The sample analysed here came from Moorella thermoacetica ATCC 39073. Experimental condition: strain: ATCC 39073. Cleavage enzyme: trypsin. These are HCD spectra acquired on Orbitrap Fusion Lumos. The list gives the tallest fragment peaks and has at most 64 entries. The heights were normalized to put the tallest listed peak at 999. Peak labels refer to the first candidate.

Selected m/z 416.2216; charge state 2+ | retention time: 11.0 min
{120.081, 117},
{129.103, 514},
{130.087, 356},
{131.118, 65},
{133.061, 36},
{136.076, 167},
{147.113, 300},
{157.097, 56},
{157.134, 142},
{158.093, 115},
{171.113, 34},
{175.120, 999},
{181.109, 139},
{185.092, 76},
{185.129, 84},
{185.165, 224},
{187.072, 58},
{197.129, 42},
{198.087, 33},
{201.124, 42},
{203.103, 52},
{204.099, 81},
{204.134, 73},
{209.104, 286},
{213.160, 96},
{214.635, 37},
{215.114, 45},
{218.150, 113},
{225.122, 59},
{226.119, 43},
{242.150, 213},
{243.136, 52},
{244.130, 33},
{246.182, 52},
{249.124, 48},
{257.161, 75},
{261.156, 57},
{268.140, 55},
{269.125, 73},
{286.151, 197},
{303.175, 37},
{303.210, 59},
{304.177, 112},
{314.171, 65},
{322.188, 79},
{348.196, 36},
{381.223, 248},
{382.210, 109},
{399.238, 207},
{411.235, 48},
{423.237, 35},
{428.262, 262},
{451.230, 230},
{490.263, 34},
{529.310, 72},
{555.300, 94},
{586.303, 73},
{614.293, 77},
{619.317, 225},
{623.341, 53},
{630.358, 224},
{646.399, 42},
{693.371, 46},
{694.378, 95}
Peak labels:
- 129.103: y1-H2O
- 130.087: y1-NH3
- 147.113: y1
- 209.104: b2
- 451.230: b4
- 136.076: Y immonium
- 181.109: a2
- 218.150: y2
- 304.177: b3-H2O
- 694.378: y6
- 322.188: b3
- 614.293: b5
- 586.303: a5
- 314.171: int ALE
- 623.341: y5
- 226.119: b4++
- 201.124: y2-NH3
- 423.237: a4
Top candidate: HALEYAK [confident, 99%]
PTMs: none | Chemical formula: C38H58N10O11 | Calculated monoisotopic mass: 830.4287 Da | Share of listed intensity explained: 35% | Bonds covered: 6 of 6 | Precursor neutral mass: 830.429 Da | Stretches of unproven order: none